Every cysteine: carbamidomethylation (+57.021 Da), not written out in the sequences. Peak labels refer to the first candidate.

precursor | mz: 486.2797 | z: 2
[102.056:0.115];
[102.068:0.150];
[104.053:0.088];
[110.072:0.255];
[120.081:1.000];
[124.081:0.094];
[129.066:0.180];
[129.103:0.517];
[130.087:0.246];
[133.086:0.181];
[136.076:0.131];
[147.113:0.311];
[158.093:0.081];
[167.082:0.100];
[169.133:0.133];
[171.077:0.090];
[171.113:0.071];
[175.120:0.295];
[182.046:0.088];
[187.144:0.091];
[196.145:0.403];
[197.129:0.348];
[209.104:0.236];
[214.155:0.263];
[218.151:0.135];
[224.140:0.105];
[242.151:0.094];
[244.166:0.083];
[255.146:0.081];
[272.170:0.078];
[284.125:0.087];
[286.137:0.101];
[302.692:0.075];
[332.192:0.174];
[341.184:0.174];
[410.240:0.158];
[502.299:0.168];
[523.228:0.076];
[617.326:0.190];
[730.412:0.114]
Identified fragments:
| m/z | ion |
|---|---|
| 147.113 | y1 |
| 218.151 | y2 |
| 332.192 | y3 |
| 502.299 | y5 |
| 617.326 | y6 |
| 730.412 | y7 |
| 242.151 | b2 |
| 129.103 | y1-H2O |
| 130.087 | y1-NH3 |
| 224.140 | b2-H2O |
| 214.155 | a2 |
Putative peptide: QILDGLNAK
Chance of being right: 0.99
Precursor error: +0.1 ppm
Backbone bonds with an ion: 6 of 8
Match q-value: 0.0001
Protein: Glutaredoxin (NCU01219, Q1K830)
Position in protein: 116-124
Organism: Neurospora crassa

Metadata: This sample is of Neurospora crassa origin. Enzymatic digestion was performed using trypsin. Recorded on Q Exactive.